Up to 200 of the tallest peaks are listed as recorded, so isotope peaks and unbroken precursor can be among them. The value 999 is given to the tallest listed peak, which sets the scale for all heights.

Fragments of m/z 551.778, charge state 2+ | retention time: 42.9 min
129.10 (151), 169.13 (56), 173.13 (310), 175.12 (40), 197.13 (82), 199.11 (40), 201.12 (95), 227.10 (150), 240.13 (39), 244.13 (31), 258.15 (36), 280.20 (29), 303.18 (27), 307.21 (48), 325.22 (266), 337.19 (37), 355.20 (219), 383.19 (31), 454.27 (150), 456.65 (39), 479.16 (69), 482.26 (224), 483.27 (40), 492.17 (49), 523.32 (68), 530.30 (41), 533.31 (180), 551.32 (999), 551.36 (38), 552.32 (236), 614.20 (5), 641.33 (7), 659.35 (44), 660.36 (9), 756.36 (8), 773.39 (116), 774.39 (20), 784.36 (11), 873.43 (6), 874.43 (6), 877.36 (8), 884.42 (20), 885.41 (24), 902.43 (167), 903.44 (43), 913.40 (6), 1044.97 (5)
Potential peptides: {"SLENENLQR": 0.99}
PTMs: none | Backbone bonds with an ion: 6 of 8 | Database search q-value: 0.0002 | Neutral mass: 1101.541 Da | Order taken from the database: S1-L2, N6-L7
Peak annotations:
a2: 173.13
y1: 175.12
b2: 201.12
y2: 303.18
y4: 530.30
y5-H2O: 641.33
y5: 659.35
y5 isotope: 660.36
y6-NH3: 756.36
y6: 773.39
y6 isotope: 774.39
y7-H2O: 884.42
y7-NH3: 885.41
y7: 902.43
y7 isotope: 903.44

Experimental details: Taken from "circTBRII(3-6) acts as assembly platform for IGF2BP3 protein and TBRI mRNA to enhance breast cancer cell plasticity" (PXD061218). Source species: Homo sapiens. Recorded for this sample: strain: MDA-MB-231; material: cell lysate; extract: RNA pull-down with biotinylated antisense probe, on-bead tryptic digest. Protein digestion was performed with trypsin. Spectra were acquired by HCD fragmentation; the instrument was Orbitrap Exploris 480.